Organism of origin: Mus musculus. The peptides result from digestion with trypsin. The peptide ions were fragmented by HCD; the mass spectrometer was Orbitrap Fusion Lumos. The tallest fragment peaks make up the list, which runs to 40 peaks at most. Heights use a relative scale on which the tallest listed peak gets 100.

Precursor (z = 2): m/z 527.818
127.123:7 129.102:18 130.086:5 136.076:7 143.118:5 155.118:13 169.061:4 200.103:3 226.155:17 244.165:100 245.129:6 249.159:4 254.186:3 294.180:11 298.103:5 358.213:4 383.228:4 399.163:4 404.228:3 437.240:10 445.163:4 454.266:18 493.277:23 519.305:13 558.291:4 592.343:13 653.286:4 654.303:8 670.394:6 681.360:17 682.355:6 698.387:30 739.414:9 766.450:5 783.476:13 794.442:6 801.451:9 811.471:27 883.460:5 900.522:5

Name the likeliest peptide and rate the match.
[Delta:H(2)C(2)]-KVEAPFIPK
Probability: 90%
Alternatives: -

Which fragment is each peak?
y2 at 244.165 | y7 at 801.451 | y8 at 900.522 | b1 at 155.118 | b2 at 254.186 | b3 at 383.228 | b4 at 454.266 | b6 at 698.387 | b7 at 811.471 | y1-H2O at 129.102 | y1-NH3 at 130.086 | y2-H2O at 226.155 | b4-NH3 at 437.240 | b6-NH3 at 681.360 | b7-NH3 at 794.442 | a1 at 127.123 | a6 at 670.394 | a7 at 783.476 | precursor-NH3^2 at 519.305 | int PF at 245.129 | int PFI at 358.213

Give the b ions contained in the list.
b1, b2, b3, b4, b6 and b7.

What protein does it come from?
cAMP-dependent protein kinase catalytic subunit alpha (Prkaca, P05132), residues 310 to 318; it is shared, with other genes numbering 1.